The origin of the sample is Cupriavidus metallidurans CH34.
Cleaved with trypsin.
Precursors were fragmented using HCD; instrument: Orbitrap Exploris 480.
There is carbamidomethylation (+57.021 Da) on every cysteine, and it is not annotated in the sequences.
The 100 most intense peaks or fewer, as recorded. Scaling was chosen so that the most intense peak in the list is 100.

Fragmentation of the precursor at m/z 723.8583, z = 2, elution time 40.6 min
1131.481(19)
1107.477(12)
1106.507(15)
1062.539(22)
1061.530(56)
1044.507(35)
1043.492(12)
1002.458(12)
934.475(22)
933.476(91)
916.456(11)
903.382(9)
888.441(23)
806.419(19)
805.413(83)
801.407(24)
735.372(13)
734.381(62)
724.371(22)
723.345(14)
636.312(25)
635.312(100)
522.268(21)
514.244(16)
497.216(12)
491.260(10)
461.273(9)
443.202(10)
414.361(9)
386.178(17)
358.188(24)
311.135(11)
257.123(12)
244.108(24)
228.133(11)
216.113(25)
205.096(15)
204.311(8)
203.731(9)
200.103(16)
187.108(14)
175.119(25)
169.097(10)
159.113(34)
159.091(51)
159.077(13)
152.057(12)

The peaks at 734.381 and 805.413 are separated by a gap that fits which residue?
The gap comes to 71.032. The residue that fits is alanine (A), residue mass 71.037.

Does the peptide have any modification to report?
None to report.

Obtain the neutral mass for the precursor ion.
Applying (m/z − 1.00728) × 2 yields 1445.702 Da.

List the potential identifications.
AAGWQQAVGSSGTAR
Chance of being right: 0.99

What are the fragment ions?
175.12 y1 | 491.26 y5 | 635.31 y7 | 734.38 y8 | 805.41 y9 | 933.48 y10 | 1061.53 y11 | 200.10 b3 | 386.18 b4 | 514.24 b5 | 1043.49 b11 | 916.46 y10-NH3 | 1044.51 y11-NH3 | 522.27 y11-H2O 2+ | 497.22 b5-NH3 | 358.19 a4 | 159.08 internal GT | 216.11 internal GW-CO | 228.13 internal AVG | 244.11 internal GW | 257.12 internal QQ | 443.20 internal WQQ | 159.09 immonium W | 636.31 y7 M+1 | 806.42 y9 M+1 | 934.48 y10 M+1 | 1062.54 y11 M+1

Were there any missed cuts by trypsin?
None present.

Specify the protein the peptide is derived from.
Exopolyphosphatase (ppx, Q1LLC0), residues 211 to 225.

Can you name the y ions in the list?
y1, y5, y7, y8, y9, y10 and y11.